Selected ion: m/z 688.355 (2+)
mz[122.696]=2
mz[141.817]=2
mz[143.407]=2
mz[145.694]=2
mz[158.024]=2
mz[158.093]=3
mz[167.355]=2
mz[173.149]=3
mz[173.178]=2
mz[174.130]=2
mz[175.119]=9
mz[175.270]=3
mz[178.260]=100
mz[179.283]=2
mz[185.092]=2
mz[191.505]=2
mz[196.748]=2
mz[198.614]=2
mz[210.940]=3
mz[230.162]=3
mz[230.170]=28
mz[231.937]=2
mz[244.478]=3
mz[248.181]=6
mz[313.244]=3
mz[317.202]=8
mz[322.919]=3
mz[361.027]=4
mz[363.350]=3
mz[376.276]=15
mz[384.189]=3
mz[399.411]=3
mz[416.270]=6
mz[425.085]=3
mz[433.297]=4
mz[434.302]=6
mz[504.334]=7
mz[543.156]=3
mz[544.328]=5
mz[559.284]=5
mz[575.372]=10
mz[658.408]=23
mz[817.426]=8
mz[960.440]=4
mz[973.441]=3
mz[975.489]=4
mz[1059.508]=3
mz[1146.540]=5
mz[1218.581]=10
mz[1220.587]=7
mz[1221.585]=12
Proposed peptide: (+229.16)-SVQSGETGPER
Probability: 0.99
Explained intensity: 24% | Observed mass: 1374.695 Da
Fragment ions:
175.119,y1
559.284,y5
960.440,y9
1059.508,y10
317.202,b1
416.270,b2
544.328,b3
817.426,b6
975.489,b8
158.093,y1-NH3
384.189,y3-NH3
230.170,whole tag

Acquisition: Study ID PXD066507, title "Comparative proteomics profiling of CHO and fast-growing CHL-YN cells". Sampled organism(s): Cricetulus griseus. Conditions of this sample: tmt channels: CHO-K1-IgG cells, CHL-YN-IgG cells, lung tissue (triplicates); fraction: 23. Digestion enzyme: trypsin. Note that the data were acquired on Orbitrap Fusion Lumos with HCD fragmentation.